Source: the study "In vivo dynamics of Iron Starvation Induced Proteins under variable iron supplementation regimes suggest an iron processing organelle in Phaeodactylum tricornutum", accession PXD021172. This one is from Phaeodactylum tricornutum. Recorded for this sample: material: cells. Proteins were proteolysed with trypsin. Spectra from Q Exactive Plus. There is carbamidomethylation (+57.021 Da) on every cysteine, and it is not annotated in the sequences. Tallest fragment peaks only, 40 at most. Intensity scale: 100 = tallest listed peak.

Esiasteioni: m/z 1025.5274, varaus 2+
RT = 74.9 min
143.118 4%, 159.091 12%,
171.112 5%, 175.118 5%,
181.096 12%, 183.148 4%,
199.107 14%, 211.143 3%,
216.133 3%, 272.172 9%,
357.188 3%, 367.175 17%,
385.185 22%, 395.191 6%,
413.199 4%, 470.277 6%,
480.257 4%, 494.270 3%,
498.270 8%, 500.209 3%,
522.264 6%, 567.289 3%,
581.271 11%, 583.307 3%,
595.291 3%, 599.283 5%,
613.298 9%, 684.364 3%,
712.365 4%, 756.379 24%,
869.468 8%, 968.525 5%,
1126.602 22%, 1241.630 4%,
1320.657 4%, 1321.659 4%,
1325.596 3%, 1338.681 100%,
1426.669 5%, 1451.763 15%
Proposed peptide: DVPTWLPDGTVLPCNLPR, firm
PTMs: only the fixed ones | Elemental formula: C92H144N24O27S | Mass error: +2.4 ppm | Share of listed intensity explained: 85% | Cleavages seen: 10 of 17 | Protein: Porphobilinogen deaminase, chloroplastic (PTTT1_LOCUS54484, A0A8J9TGU4) | Residues: 91-108 | Taxon: Phaeodactylum tricornutum
Labelled peaks: 159.09 imm(W); 171.11 PT-CO internal; 175.12 y1; 181.10 PT-H2O internal; 183.15 LP-CO internal; 199.11 PT internal; 211.14 LP internal; 272.17 y2; 367.18 PTW-H2O internal; 385.19 PTW internal; 395.19 b4-H2O; 413.20 b4; 498.27 PTWL internal; 581.27 b5-H2O; 583.31 PDGTVL internal; 599.28 b5; 712.37 b6; 756.38 y6; 869.47 y7; 968.53 y8; 1126.60 y10; 1241.63 y11; 1320.66 y12-H2O; 1321.66 y12-NH3; 1338.68 y12; 1451.76 y13